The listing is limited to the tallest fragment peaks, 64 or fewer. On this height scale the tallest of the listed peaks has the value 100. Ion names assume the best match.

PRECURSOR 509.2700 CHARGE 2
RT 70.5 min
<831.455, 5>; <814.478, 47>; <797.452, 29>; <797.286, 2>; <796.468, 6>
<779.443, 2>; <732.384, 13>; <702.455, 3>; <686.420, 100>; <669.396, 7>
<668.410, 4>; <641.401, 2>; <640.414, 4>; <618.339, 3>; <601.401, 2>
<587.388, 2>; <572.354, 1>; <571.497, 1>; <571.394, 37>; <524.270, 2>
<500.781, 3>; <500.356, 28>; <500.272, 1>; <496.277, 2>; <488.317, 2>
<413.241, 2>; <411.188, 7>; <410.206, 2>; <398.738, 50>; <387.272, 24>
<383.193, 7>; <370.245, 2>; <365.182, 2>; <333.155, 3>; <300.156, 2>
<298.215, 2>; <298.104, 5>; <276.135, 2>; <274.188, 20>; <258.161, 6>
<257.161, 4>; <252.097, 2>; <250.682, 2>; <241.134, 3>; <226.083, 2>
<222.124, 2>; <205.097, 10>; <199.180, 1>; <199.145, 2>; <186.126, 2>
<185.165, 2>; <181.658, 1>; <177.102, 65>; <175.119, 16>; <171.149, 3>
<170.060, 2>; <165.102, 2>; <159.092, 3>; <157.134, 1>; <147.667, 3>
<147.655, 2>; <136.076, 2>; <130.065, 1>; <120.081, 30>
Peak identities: 175.119 -> y(1), 618.339 -> y(5), 732.384 -> y(6), 831.455 -> y(7), 258.161 -> a(2), 500.272 -> precursor-H2O++, 159.092 -> immonium W
Candidate peptides:
1) WVNALMQR [0.90]
PTMs: none
Molecular formula: C45H72N14O11S
Calculated monoisotopic mass: 1016.5226 Da
Matched intensity: 8%
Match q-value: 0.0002
Precursor neutral mass: 1016.525 Da
Order taken from the database: A4-Q7

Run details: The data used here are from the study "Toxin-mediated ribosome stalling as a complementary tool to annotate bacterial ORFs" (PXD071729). Biological source: Mycobacterium tuberculosis H37Rv. Cultures induced with anhydrotetracycline 36 h, labelled with azidohomoalanine 12 h; newly synthesized proteins captured on alkyne click-chemistry resin, on-column trypsin digestion; label-free LC-MS/MS on Orbitrap Eclipse. The protein sample was treated with trypsin for digestion. The experiment used Orbitrap Eclipse as its mass spectrometer.